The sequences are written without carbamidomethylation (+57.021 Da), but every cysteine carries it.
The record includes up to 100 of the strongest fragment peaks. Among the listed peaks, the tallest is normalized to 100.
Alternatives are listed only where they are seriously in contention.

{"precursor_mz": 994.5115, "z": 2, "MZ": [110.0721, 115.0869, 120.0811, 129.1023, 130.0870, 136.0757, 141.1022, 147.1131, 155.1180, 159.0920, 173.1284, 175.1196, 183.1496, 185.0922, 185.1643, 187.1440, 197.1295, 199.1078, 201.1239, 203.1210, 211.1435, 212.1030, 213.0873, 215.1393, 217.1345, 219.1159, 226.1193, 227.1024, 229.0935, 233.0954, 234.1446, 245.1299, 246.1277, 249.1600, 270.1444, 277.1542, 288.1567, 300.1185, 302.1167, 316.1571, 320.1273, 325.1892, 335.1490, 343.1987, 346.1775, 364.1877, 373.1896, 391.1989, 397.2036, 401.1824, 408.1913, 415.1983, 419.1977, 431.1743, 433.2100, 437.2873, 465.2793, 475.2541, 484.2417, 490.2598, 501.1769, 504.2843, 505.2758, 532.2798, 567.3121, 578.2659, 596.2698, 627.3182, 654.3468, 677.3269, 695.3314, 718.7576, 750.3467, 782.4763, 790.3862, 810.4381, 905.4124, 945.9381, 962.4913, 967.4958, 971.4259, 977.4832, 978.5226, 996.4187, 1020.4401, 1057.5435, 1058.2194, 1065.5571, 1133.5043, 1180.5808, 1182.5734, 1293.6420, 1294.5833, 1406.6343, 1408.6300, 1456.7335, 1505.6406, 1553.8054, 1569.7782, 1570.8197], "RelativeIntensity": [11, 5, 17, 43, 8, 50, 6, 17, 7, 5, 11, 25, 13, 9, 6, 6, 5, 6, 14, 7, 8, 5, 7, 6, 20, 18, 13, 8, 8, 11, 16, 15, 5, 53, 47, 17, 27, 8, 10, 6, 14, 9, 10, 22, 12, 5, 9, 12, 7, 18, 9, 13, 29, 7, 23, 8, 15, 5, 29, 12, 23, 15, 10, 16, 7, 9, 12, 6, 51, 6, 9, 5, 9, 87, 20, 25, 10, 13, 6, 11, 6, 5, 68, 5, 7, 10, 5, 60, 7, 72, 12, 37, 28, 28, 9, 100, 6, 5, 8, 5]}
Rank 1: VSTMIYLDSPAGVGLSYSK - 90%
Modifications: none
Elemental formula: C89H142N20O29S
Calculated monoisotopic mass: 1986.9972 Da
Share of listed intensity explained: 49%
Bond coverage: 13 of 18
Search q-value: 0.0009
Protein match: Carboxypeptidase (LOC100843718, I1ITB7)
Residues: 124-142
Measured neutral mass: 1987.008 Da
Ions assigned: 1456.73 y(14), 1180.58 y(12), 978.52 y(10), 1065.56 y(11), 654.35 y(6), 136.08 Y immonium, 270.14 b(3)-H2O, 129.10 y(1)-H2O, 419.20 b(4), 484.24 y(4), 288.16 b(3), 810.44 y(8), 433.21 int STMI, 401.18 b(4)-H2O, 147.11 y(1), 234.14 y(2), 532.28 b(5), 504.28 a(5), 320.13 int STM, 226.12 int PAG, 391.20 a(4), 346.18 int TMI, 302.12 int STM-H2O, 695.33 b(6), 325.19 int PAGV, 300.12 int DSP, 130.09 y(1)-NH3, 397.20 y(3), 677.33 b(6)-H2O, 364.19 int LSY

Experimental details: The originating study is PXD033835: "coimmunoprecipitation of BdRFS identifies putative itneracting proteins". The sample was prepared from Brachypodium distachyon. Sample conditions: material: leaf; health: healthy; extract: co-immunoprecipitation eluate, in-gel trypsin digest. Enzyme used for proteolysis: trypsin. Spectra from Q Exactive HF. Note that fragments of known charge are reported as if singly charged.